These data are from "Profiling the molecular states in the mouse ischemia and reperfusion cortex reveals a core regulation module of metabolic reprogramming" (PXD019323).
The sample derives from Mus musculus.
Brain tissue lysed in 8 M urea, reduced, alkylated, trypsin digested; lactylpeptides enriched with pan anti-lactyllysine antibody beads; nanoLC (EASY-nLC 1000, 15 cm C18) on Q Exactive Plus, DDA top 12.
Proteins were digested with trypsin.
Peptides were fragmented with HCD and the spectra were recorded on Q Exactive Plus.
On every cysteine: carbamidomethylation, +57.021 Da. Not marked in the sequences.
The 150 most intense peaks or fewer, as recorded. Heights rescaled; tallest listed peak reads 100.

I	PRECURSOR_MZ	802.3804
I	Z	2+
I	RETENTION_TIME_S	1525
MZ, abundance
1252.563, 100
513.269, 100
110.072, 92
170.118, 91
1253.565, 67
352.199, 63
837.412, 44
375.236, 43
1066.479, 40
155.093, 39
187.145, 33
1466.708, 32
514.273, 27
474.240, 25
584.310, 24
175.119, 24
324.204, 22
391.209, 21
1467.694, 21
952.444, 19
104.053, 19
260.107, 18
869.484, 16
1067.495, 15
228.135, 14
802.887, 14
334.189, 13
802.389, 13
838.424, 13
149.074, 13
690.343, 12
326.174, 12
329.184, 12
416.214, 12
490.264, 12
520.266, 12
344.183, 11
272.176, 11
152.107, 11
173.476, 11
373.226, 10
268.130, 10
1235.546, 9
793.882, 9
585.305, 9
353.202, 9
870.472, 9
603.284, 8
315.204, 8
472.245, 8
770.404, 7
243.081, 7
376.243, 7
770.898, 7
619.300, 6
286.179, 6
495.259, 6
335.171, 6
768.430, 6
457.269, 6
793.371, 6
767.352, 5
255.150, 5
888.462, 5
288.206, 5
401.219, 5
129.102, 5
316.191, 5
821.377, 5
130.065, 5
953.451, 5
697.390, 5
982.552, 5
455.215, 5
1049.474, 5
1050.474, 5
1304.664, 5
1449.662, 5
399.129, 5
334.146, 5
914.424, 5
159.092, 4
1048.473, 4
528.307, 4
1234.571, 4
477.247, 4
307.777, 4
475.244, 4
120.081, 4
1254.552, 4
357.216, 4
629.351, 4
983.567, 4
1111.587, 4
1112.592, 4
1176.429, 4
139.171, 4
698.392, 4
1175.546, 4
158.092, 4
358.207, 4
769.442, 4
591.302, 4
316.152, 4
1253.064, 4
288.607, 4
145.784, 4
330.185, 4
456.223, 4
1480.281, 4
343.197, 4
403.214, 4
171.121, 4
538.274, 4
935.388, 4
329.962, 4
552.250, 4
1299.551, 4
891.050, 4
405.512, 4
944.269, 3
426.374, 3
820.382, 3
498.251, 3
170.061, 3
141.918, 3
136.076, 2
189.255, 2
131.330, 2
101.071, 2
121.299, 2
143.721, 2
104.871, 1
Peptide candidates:
- HK[+86.0368]WNDFAEDSLR: 0.90
Modifications: hydroxyisobutyrylation on K2; Molecular formula: C71H102N20O23; Intensity explained: 45%; Bonds covered: 11 of 11; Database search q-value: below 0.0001; Observed mass: 1602.746 Da
Labelled peaks:
imm H 110.072
imm F 120.081
y_1-17 158.092
imm W 159.092
y_1 175.119
y_2 288.206
internal DSL 316.152
a_2 324.204
b_2-18 334.189
b_2-17 335.171
b_2 352.199
b_2 M+1 353.202
y_3-17 358.207
internal K[+86.0368]W-28 373.226
y_3 375.236
y_3 M+1 376.243
internal K[+86.0368]W 401.219
y_4-18 472.245
y_4 490.264
b_3-18 520.266
b_3 538.274
y_5 619.300
y_6 690.343
b_5 767.352
precursor-18^2 793.371
precursor-17^2 793.882
y_7-17 820.382
y_7 837.412
b_6 914.424
y_8 952.444
y_8 M+1 953.451
y_9-18 1048.473
y_9-17 1049.474
y_9-17 M+1 1050.474
y_9 1066.479
y_10-18 1234.571
y_10-17 1235.546
y_10 1252.563
y_10 M+1 1253.565
b_10-17 1299.551
y_11-17 1449.662
y_11 1466.708